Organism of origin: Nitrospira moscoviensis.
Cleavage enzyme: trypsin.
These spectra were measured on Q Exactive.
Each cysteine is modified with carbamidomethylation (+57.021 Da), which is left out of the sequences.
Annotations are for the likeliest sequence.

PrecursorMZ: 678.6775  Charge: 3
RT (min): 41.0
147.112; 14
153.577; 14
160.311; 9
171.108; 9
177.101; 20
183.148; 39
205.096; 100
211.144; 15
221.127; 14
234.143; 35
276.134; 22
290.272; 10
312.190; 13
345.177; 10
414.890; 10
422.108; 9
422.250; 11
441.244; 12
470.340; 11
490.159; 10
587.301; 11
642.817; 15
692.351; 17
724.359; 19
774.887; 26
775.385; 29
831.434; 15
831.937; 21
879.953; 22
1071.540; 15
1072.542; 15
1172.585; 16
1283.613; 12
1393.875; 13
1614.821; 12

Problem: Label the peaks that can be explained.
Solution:
205.096,b2
183.148,internal PL-CO
234.143,y2
775.385,y14^2 isotope
774.887,y14^2
879.953,y16^2
276.134,b3
831.937,y15^2 isotope
177.101,a2
724.359,y13^2
692.351,y6
1172.585,y11
831.434,y15^2
211.144,internal PL
1072.542,y10 isotope
1071.540,y10
147.112,y1
312.190,internal PLT
1283.613,y12-NH3
345.177,y3-H2O

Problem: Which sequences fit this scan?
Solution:
1. FGAPLTFQTGGHKETVESK - 99%

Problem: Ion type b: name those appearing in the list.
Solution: b2 and b3.

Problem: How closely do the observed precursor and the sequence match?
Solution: m/z (calc) = 678.6812; error = -5.5 ppm.

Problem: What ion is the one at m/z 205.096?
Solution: m/z 205.096 is assigned as b2, that is, the first 2 residues (FG), charge 1+.